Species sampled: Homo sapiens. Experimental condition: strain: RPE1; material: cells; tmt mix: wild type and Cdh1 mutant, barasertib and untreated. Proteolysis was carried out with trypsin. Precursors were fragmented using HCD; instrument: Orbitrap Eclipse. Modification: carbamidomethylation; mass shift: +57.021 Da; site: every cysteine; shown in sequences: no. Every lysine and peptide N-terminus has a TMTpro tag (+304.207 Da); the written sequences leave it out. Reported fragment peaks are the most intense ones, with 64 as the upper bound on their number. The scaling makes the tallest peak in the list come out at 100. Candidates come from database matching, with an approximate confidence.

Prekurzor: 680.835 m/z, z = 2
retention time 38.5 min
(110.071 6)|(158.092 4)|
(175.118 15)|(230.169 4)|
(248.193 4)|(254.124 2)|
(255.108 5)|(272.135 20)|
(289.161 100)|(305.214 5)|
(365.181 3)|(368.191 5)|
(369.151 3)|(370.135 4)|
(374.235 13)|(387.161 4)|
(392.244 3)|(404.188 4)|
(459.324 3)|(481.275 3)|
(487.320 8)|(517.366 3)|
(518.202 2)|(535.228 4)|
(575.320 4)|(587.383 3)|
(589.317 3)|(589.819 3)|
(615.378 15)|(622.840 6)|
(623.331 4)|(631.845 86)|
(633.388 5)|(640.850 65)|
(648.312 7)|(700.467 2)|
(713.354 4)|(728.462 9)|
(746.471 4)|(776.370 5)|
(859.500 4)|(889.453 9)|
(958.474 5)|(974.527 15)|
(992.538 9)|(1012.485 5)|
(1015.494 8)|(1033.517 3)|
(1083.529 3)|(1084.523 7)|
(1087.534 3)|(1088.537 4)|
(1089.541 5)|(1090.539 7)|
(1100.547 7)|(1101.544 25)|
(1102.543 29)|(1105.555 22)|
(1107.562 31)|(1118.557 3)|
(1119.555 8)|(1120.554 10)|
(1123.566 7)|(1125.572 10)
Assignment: S(ph)LQLMDNR (prob. 99%)
Mods: phosphorylation on S1 | Theoretical neutral mass: 1359.6542 Da | Explained intensity: 47% | Backbone bonds with an ion: 7 of 7 | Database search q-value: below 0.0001 | From protein: Dedicator of cytokinesis protein 5 (DOCK5, Q9H7D0) | Species: Homo sapiens
Fragment annotation: y1-17 (158.092) | y1 (175.118) | y2-17 (272.135) | y2 (289.161) | cleaved tag (305.214) | y3-17 (387.161) | y3 (404.188) | b2-98 (487.320) | y4-17 (518.202) | y4 (535.228) | b3-98 (615.378) | precursor-98^2 (631.845) | y5 (648.312) | b3 (713.354) | b4-98 (728.462) | y6 (776.370) | b5-98 (859.500) | y7 (889.453) | b6-98 (974.527)